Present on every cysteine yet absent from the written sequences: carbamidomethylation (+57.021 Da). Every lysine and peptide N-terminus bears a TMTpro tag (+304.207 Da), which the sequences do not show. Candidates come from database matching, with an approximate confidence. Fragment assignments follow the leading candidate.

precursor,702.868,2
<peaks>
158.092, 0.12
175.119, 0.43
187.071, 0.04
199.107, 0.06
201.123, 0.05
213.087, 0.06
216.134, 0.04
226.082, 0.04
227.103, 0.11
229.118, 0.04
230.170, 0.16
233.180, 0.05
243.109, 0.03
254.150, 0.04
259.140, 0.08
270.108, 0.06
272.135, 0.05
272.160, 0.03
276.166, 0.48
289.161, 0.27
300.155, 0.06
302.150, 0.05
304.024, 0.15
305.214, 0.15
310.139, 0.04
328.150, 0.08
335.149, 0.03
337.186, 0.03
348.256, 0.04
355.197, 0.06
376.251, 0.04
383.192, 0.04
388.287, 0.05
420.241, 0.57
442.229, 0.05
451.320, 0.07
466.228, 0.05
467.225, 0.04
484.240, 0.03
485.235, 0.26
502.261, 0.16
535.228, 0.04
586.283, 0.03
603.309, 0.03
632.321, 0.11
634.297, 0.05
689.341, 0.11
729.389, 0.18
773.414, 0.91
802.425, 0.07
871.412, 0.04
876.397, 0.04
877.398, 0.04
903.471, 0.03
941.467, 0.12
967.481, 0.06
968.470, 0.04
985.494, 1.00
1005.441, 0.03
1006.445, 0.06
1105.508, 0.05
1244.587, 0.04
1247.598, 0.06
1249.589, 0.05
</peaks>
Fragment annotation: 175.119 y1, 276.166 y2, 502.261 y4, 603.309 y5, 773.414 y7, 985.494 y9, 420.241 b1, 632.321 b3, 689.341 b4, 802.425 b5, 903.471 b6, 158.092 y1-NH3, 259.140 y2-NH3, 485.235 y4-NH3, 586.283 y5-NH3, 871.412 y8-NH3, 967.481 y9-H2O, 968.470 y9-NH3, 484.240 y9-H2O^2+, 199.107 int. TP, 213.087 int. PN(+0.98), 227.103 int. PE, 254.150 int. GLT-H2O, 270.108 int. PN(+0.98)G, 272.160 int. GLT, 310.139 int. TPE-H2O, 328.150 int. TPE, 383.192 int. PN(+0.98)GL, 305.214 cleaved tag
Ranked matches:
1. DPN(+0.98)GLTPETR (almost certain, 99%)
Matched intensity: 70%; Bond coverage: 7 of 9; Protein match: Retinol-binding protein 4 (Rbp4, P04916); Position in protein: 158-167; Species: Rattus norvegicus; Order not shown by the fragments: P2-N3, P7-E8

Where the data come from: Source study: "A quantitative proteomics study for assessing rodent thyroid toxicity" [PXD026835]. The sample material stems from Rattus norvegicus. Sample conditions: strain: Wistar (RjHan:WI), male; material: liver; fraction: 2. Proteolysis was carried out with trypsin. The peptide ions were fragmented by HCD; the mass spectrometer was Q Exactive HF.